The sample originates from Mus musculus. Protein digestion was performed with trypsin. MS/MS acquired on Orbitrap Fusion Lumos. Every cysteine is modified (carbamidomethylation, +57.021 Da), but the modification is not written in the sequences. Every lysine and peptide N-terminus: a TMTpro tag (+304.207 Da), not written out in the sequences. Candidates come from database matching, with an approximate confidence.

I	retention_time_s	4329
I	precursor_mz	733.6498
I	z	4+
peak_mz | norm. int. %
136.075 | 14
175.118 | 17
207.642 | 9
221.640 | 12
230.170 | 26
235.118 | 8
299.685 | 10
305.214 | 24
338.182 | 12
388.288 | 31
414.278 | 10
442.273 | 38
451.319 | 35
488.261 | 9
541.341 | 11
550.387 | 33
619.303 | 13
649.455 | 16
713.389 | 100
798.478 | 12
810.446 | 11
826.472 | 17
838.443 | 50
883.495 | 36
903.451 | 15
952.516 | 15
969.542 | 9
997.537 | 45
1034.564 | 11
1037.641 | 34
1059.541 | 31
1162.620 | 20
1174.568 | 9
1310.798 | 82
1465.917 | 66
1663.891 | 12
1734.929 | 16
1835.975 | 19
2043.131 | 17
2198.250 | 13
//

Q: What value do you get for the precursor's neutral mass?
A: 2930.570 Da = 4 × (m/z − 1.00728).

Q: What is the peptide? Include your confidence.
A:
1) HVGDLGNVTAGKDGVANVSIEDR - 99%

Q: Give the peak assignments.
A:
  713.389 b4
  997.537 b7
  442.273 b1
  883.495 b6
  1059.541 y10
  305.214 tag ion
  1835.975 y15
  175.118 y1
  826.472 b5
  1734.929 y14
  903.451 y8
  619.303 y5
  1663.891 y13
  798.478 a5
  221.640 b1 2+
  541.341 b2
  299.685 b3 2+
  414.278 a1
  1174.568 y11
  969.542 a7

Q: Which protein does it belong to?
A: Superoxide dismutase [Cu-Zn] (Sod1, P08228), residues 81 to 103.